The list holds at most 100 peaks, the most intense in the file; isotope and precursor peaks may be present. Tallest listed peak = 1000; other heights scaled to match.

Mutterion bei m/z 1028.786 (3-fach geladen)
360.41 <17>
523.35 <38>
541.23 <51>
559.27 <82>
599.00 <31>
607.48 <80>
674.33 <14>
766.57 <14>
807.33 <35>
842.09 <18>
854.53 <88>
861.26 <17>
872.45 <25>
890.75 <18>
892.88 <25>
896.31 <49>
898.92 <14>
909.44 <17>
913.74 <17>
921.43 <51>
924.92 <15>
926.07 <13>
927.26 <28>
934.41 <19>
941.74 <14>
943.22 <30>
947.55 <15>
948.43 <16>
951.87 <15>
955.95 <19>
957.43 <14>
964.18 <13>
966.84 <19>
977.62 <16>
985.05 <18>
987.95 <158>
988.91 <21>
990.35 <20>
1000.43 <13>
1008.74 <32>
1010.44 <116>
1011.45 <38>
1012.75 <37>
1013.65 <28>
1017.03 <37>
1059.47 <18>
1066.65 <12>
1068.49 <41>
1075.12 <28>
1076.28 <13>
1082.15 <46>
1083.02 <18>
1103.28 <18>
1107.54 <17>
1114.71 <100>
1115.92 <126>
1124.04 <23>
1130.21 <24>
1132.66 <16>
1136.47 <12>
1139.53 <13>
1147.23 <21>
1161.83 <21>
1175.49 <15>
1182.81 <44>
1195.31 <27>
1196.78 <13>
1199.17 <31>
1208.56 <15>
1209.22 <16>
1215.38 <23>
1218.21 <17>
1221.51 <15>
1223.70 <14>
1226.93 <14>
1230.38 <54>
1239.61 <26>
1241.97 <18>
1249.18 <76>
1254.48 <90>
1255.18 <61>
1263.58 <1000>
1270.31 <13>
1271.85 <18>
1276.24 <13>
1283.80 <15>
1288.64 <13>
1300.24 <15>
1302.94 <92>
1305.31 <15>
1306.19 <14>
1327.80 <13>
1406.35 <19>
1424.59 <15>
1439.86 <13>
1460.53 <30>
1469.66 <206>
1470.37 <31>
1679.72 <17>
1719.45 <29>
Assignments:
807.33	y7
921.43	y8
1068.49	y9
1115.92	y18++
1263.58	y21++
559.27	b6
1239.61	b22++
1469.66	b26++
872.45	y14-H2O++
1254.48	y21-H2O++
541.23	b6-H2O
1460.53	b26-H2O++
854.53	b16-H2O++ or b9
Top candidate: VSSN[+0.9840]GLPPTPDQELC[+57.0215]EC[+57.0215]MFNSLSC[+57.0215]NVK (confidence 85%)
PTMs: deamidation on N4, carbamidomethylation on C15, carbamidomethylation on C17 and carbamidomethylation on C24 | Calculated monoisotopic mass: 3083.3344 Da | Explained intensity: 44% | Bonds covered: 7 of 26 | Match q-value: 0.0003 | Precursor neutral mass: 3083.336 Da | Stretches of unproven order: V1-L6, P7-T9, P10-M18, S21-L22, S23-V26

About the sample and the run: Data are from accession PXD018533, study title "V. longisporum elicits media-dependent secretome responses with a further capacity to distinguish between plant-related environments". Sample origin: Verticillium longisporum. The sample: strain: Vl43; material: culture supernatant (exoproteome); medium: simulated xylem medium; time: 4 days in test medium after 4 days pre-culture. Digest: trypsin. Spectra were acquired by CID fragmentation; the instrument was LTQ Orbitrap Velos. Fragment masses are of low resolution, good to about 0.5 m/z.